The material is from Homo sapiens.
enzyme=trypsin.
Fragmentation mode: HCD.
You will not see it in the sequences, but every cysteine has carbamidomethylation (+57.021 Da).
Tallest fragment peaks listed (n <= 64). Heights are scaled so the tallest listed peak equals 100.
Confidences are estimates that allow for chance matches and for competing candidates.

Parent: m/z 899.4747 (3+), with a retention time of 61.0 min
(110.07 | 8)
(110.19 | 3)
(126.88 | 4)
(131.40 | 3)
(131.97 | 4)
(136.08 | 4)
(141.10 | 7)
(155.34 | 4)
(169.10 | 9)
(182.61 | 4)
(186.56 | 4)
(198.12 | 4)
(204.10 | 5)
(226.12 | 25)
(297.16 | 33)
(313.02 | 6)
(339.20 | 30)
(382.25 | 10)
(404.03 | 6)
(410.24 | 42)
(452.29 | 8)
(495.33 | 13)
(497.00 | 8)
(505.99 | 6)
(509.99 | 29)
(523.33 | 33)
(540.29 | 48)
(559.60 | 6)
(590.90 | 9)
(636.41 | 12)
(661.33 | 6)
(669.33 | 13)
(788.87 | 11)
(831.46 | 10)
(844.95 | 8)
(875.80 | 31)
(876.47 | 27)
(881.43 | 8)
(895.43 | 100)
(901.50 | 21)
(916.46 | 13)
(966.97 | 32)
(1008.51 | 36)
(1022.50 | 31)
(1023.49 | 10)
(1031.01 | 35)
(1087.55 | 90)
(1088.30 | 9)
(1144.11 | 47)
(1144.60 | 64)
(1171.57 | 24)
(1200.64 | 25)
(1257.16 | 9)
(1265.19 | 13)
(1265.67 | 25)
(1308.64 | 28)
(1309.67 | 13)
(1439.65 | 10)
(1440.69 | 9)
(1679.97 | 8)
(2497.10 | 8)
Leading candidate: APQLLLQTALAHMHYLPEEPGPGGR
Assignment confidence: very strong
PTMs: none
Calculated monoisotopic mass: 2695.3904 Da
Bonds covered: 15 of 24
Interpreted peaks: y(9)+ 895.43, y(20)++ 1087.55, y(6)+ 540.29, b(4)+ 410.24, y(10)+ 1008.51, y(19)++ 1031.01, b(3)+ 297.16, b(5)+ 523.33, y(18)++ 966.97, y(24)+++ 875.80, y(19)-NH3++ 1022.50, int. PQL 339.20, y(12)+ 1308.64, int. PQ 226.12, y(22)++ 1200.64, y(11)+ 1171.57, b(16)++ 901.50, a(5)+ 495.33, y(17)++ 916.46, y(7)+ 669.33, b(6)+ 636.41, y(14)++ 788.87, a(4)+ 382.25, b(2)+ 169.10, b(15)++ 844.95, int. PQLL 452.29, imm. H 110.07, a(2)+ 141.10, int. PQ-CO 198.12, imm. Y 136.08